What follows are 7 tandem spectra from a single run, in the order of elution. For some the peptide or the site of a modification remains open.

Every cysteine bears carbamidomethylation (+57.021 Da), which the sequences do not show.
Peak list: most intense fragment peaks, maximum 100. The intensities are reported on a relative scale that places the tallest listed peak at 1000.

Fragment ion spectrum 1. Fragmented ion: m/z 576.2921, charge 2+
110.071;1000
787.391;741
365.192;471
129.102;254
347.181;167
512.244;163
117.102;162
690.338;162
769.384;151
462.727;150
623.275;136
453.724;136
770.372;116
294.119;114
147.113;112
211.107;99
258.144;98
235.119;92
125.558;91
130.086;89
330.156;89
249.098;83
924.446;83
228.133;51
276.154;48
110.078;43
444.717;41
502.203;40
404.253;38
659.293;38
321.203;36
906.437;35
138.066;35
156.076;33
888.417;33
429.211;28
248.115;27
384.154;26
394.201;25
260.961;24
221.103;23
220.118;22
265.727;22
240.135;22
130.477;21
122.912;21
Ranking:
- VQHPN[Deamidated]GNKEK [50%]
- VQHPNGN[Deamidated]KEK [40%]
Fragment ions for the leading candidate:
ion	m/z
H immonium	110.071
y1-H2O	129.102
y1-NH3	130.086
y1	147.113
b2-NH3	211.107
b2	228.133
HP internal	235.119
y2-H2O	258.144
y2	276.154
b3-H2O	347.181
b3	365.192
y7²⁺	394.201
y3	404.253
y8-H2O²⁺	453.724
y8²⁺	462.727
PN[Deamidated]GNK internal	512.244
y6	690.338
y7-H2O	769.384
y7-NH3	770.372
y7	787.391
y8-H2O	906.437
y8	924.446

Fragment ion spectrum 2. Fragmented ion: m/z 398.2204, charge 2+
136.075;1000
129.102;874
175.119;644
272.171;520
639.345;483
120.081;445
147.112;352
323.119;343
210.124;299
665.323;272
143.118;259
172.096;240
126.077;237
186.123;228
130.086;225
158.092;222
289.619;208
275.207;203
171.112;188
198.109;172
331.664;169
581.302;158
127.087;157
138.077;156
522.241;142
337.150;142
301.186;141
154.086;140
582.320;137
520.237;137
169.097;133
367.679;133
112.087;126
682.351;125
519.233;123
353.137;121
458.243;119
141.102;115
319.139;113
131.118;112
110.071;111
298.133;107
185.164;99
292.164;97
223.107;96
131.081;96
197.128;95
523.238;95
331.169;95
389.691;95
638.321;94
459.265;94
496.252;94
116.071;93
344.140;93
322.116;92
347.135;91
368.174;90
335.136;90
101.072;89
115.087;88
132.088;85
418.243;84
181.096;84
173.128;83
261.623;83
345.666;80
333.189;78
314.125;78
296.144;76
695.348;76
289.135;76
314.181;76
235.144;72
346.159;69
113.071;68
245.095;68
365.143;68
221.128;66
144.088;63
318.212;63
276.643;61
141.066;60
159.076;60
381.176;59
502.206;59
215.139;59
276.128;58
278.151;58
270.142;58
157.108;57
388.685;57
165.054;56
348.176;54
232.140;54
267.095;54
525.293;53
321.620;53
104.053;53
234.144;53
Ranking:
- [Carbamyl]-IGGSYKK [70%]
- another sequence or form [30%]
Fragment ions:
ion	m/z
a1	129.102
y1-NH3	130.086
Y immonium	136.075
y1	147.112
a2	186.123
y2	275.207
GGSY internal	365.143
y5	582.320
y6	639.345

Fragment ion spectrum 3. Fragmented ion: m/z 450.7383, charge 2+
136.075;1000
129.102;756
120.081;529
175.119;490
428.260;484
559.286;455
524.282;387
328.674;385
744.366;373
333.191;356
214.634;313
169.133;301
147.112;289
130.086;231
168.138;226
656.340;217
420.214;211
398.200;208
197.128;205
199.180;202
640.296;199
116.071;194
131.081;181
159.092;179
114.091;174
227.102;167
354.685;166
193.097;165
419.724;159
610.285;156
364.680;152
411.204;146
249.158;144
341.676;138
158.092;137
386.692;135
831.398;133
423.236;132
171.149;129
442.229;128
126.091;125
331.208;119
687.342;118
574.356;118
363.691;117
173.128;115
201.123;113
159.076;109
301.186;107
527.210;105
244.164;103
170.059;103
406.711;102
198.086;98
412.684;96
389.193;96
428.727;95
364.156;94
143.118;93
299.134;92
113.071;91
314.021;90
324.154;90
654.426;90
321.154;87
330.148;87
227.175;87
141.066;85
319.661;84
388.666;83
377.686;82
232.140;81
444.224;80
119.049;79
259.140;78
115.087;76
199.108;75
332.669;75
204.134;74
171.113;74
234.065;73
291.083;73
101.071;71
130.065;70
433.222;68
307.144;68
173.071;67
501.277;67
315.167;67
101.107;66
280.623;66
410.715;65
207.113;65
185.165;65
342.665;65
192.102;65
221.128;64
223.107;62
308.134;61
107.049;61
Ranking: not identified

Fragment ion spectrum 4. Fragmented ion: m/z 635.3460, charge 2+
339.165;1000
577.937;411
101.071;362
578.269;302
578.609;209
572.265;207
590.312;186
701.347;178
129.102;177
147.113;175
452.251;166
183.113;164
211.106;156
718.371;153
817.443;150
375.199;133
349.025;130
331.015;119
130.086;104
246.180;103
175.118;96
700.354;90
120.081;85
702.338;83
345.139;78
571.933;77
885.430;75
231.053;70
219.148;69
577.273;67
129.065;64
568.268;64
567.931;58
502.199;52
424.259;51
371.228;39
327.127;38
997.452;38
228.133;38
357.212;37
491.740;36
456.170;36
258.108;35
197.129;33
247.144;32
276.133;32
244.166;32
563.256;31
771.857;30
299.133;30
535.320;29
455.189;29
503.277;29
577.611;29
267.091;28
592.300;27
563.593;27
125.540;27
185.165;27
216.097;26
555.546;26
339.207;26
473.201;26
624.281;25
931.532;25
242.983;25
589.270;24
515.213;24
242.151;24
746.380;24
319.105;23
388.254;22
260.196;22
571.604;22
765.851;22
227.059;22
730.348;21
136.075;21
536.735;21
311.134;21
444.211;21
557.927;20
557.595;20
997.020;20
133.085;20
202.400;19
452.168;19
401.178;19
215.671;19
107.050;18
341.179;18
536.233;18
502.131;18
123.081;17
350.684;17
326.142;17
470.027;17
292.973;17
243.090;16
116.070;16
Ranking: no reliable match

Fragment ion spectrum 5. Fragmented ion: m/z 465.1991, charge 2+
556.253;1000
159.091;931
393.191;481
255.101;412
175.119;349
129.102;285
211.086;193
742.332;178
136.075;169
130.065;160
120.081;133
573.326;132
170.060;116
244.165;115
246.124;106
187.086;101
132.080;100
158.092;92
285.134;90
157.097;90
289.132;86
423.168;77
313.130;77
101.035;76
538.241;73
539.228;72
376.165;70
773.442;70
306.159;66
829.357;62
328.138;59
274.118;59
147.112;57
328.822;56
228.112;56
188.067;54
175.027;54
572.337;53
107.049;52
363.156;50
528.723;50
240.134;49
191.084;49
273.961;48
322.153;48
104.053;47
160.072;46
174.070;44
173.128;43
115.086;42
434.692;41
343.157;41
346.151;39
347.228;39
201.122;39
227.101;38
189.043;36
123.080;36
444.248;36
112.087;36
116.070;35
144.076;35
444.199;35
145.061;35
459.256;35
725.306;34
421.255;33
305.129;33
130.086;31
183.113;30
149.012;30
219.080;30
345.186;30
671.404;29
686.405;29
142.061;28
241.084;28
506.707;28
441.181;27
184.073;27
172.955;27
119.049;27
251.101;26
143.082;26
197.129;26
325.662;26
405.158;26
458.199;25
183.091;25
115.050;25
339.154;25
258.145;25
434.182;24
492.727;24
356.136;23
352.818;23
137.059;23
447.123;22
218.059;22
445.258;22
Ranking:
- [Carbamyl]-GSWYSMR [90%]
Fragment ions:
ion	m/z
b1	101.035
M immonium	104.053
R-NH3 immonium	112.087
Y immonium	136.075
y1-NH3	158.092
W immonium	159.091
a2	160.072
y1	175.119
b2	188.067
SM-CO internal	191.084
SM internal	219.080
SW-CO internal	246.124
YS internal	251.101
SW internal	274.118
y2-NH3	289.132
y2	306.159
a3	346.151
b3-H2O	356.136
y5-NH3²⁺	363.156
y3-NH3	376.165
y3	393.191
y4-H2O	538.241
y4-NH3	539.228
y4	556.253
y5-NH3	725.306
y5	742.332
y6	829.357

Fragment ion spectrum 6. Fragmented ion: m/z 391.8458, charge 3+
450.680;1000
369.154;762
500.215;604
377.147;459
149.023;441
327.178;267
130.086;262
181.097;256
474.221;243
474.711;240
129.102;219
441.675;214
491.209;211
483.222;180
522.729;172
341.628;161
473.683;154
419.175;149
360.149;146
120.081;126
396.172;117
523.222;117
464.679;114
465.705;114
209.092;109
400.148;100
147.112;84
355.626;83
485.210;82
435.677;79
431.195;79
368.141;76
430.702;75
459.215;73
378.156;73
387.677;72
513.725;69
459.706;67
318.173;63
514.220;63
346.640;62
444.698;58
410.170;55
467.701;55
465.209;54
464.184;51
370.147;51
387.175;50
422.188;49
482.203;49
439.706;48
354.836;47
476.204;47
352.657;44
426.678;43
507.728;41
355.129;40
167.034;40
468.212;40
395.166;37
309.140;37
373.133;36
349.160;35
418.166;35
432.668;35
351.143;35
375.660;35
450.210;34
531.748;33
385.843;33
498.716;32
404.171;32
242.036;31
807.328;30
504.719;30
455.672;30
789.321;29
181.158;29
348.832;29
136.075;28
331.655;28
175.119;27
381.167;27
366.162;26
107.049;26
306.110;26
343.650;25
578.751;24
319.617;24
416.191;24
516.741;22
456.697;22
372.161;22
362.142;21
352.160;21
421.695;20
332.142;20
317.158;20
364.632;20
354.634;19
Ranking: no peptide assigned

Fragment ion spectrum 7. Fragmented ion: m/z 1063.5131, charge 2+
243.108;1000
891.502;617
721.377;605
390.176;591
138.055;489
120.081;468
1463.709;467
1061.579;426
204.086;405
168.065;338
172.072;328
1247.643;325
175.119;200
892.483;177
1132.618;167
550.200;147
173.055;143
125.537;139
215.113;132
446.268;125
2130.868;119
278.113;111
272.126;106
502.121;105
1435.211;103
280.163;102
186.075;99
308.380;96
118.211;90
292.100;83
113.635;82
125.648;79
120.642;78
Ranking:
- [Carbamyl]-AGAFCLSEDAGLGISSTASLR [90%]
Fragment ions:
ion	m/z
F immonium	120.081
b2	172.072
y1	175.119
a3	215.113
b3	243.108
b4	390.176
y4	446.268
b5	550.200
y7	721.377
y9	891.502
y11	1061.579
y12	1132.618
y13	1247.643
y15	1463.709

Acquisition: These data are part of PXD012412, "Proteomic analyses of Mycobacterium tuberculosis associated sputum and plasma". The study's record names Mycobacterium tuberculosis and Homo sapiens. Recorded for this sample: material: blood plasma; extract: FASP tryptic digest. Cleavage enzyme: trypsin. Spectra were acquired by HCD fragmentation; the instrument was Q Exactive.